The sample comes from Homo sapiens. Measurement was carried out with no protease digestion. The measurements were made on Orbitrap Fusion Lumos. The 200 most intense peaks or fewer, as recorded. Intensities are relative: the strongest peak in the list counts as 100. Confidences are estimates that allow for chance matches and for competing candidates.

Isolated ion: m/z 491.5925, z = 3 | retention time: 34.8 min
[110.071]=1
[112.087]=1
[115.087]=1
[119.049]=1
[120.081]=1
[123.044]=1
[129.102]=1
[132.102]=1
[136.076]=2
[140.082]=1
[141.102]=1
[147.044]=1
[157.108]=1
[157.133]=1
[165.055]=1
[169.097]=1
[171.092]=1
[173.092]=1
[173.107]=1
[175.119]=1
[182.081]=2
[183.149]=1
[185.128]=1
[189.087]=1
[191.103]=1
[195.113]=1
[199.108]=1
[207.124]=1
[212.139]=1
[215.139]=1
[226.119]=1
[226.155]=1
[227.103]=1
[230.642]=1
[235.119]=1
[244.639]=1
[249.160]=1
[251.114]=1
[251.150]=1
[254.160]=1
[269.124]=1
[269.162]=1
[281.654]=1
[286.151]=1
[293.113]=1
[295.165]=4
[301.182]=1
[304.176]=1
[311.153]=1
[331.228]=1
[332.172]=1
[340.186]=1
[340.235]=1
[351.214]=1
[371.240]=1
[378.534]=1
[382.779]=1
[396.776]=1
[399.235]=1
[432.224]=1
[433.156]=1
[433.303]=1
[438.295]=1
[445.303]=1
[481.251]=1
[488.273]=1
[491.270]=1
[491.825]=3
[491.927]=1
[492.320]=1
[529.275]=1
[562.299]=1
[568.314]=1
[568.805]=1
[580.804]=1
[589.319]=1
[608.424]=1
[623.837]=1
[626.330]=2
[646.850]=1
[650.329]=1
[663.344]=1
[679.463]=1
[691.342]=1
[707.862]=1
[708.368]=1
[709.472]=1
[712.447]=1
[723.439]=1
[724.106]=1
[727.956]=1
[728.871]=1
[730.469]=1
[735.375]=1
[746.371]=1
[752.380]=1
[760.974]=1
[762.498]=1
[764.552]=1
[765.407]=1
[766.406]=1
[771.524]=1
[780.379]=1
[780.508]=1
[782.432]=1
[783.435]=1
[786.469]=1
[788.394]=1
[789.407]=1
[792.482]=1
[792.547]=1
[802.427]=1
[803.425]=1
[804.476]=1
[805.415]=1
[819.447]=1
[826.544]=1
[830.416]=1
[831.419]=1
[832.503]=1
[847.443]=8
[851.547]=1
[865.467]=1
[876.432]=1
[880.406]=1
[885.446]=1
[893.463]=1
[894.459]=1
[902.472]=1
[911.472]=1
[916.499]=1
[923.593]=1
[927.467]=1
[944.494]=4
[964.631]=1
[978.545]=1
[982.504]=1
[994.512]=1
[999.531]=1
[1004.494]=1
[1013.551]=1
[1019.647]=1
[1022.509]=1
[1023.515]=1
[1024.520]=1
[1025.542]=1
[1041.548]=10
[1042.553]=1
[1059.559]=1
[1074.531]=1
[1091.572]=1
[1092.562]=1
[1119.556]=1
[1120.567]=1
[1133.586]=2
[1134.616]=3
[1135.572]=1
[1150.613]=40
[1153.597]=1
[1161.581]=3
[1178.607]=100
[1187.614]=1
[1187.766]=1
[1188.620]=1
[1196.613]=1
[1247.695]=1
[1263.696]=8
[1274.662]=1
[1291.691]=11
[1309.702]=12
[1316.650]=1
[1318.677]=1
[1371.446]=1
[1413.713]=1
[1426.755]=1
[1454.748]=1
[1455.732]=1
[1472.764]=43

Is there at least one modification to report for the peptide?
No, none to report.

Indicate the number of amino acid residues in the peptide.
The peptide is 11 residues long.

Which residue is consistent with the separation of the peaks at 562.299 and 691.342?
The interval measures 129.043 and matches glutamate (E), residue mass 129.043.

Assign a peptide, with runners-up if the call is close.
RELYERPPHLY
Probability: 0.99

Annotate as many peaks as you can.
ion	m/z
y1	182.08
y2	295.17
y3	432.22
y4	529.28
y5	626.33
y6	782.43
y7	911.47
y8	1074.53
y9	1187.61
b2	286.15
b3	399.24
b4	562.30
b4²⁺	281.65
b5	691.34
b6	847.44
b7	944.49
b8	1041.55
b9	1178.61
b10	1291.69
y6-NH3	765.41
y7-H2O	893.46
y10-NH3²⁺	650.33
b2-NH3	269.12
b6-NH3	830.42
b7-NH3	927.47
b8-NH3	1024.52
b9-NH3	1161.58
b9-H2O²⁺	580.80
b10-NH3	1274.66
a3	371.24
a5	663.34
a6	819.45
a7	916.50
a8	1013.55
a9	1150.61
a10	1263.70
parent	1472.76
internal PP	195.11
internal PH-CO	207.12
internal PH	235.12
internal HL	251.15
internal RP	254.16
internal YE	293.11
internal PPH	332.17
internal RPP	351.21
internal RPPH	488.27
imm. H	110.07
imm. R-NH3	112.09
imm. Y	136.08
y6-NH3 13C	766.41
y6 13C	783.44
b6-NH3 13C	831.42
y7-H2O 13C	894.46
b8 13C	1042.55
y9 13C	1188.62

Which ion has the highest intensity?
At m/z 1178.607 the ion is b9, which denotes the first 9 residues (RELYERPPH), charge 1+.

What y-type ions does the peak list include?
y1, y2, y3, y4, y5, y6, y7, y8 and y9.

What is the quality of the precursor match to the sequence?
The error is -1.0 ppm, given a calculated m/z of 491.5930.

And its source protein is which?
Unconventional myosin-Ig (MYO1G, B0I1T2), residues 69 to 79.